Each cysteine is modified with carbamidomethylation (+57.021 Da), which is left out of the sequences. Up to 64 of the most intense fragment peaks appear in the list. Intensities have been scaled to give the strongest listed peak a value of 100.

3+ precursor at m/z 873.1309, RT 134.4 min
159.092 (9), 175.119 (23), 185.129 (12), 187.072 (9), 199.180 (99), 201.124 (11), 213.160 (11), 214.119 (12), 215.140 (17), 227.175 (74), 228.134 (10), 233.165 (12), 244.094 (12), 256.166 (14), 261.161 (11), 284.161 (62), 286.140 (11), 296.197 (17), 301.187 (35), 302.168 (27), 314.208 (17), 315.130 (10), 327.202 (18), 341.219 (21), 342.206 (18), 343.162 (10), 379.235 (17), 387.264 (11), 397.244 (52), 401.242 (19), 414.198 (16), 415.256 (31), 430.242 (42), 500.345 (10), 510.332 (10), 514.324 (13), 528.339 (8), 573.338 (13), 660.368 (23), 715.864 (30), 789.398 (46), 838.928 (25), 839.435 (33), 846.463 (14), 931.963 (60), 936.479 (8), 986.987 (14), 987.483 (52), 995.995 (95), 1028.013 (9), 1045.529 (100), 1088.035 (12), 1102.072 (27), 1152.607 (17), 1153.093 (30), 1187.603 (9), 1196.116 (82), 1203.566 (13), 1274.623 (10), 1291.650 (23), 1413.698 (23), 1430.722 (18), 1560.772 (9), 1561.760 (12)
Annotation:
mz,ion
175.119,y1
430.242,y4
1430.722,y12
715.864,y12++
789.398,y13++
838.928,y14++
931.963,y16++
995.995,y17++
1045.529,y18++
1102.072,y19++
1196.116,y21++
227.175,b2
314.208,b3
415.256,b4
528.339,b5
1203.566,y10-NH3
1413.698,y12-NH3
1560.772,y13-NH3
986.987,y17-H2O++
987.483,y17-NH3++
1187.603,y21-NH3++
296.197,b3-H2O
397.244,b4-H2O
510.332,b5-H2O
199.180,a2
387.264,a4
500.345,a5
187.072,int DA
201.124,int IS
213.160,int LV
215.140,int TL
228.134,int VQ
244.094,int QD
286.140,int DAV
315.130,int QDA
341.219,int LVQ
343.162,int VQD
401.242,int STLV
414.198,int VQDA
159.092,imm W
839.435,y14++ M+1
Possible sequences: {"IISTLVQDAVFPITEMSWRPGTR": "confident, 99%"}
Calculated monoisotopic mass: 2616.3734 Da
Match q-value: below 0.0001
Precursor neutral mass: 2616.371 Da

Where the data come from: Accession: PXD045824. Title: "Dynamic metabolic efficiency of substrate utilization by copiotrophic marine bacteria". Species in the dataset: Alteromonas macleodii and Ruegeria pomeroyi DSS-3. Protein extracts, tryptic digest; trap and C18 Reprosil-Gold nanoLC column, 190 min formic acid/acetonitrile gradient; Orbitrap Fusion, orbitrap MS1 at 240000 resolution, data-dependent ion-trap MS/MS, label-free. Digest: trypsin. The mass spectrometer used for acquisition was Orbitrap Fusion.